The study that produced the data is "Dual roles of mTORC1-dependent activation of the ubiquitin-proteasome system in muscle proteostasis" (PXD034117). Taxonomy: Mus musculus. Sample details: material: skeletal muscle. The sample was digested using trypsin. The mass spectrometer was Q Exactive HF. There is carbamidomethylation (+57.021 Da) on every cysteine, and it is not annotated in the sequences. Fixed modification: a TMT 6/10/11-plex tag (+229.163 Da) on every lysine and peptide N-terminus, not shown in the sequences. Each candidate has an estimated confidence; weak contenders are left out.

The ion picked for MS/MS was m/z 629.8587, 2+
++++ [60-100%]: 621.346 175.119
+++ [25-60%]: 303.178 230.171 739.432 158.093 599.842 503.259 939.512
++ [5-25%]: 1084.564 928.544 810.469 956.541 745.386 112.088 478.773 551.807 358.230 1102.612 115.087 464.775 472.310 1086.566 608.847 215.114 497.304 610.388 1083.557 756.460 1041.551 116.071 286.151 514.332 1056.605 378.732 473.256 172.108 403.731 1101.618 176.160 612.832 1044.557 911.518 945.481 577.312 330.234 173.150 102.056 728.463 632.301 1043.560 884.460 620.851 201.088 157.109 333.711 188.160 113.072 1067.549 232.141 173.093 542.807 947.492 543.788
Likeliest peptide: QRLEAEAGR - 99%
Modifications: only the fixed ones
Bonds covered: 7 of 8
Taxon: Mus musculus
Observed mass: 1257.703 Da
Marked peaks: {"imm E": 102.056, "imm R-17": 112.088, "y1-18": 157.109, "y1-17": 158.093, "internal EA-28": 173.093, "y1": 175.119, "internal EA": 201.088, "y2-17": 215.114, "intact tag": 230.171, "y2": 232.141, "y3-17": 286.151, "y3": 303.178, "a1": 330.234, "b1": 358.230, "b4^2+": 378.732, "b6^2+": 478.773, "b2-17": 497.304, "y5": 503.259, "b2": 514.332, "b8^2+": 542.807, "b3-17": 610.388, "prec-18^2+": 620.851, "prec-17^2+": 621.346, "y6": 632.301, "a4": 728.463, "b4-17": 739.432, "y7": 745.386, "b4": 756.460, "b5-17": 810.469, "y8-17": 884.460, "a6": 928.544, "b6-17": 939.512, "b6": 956.541}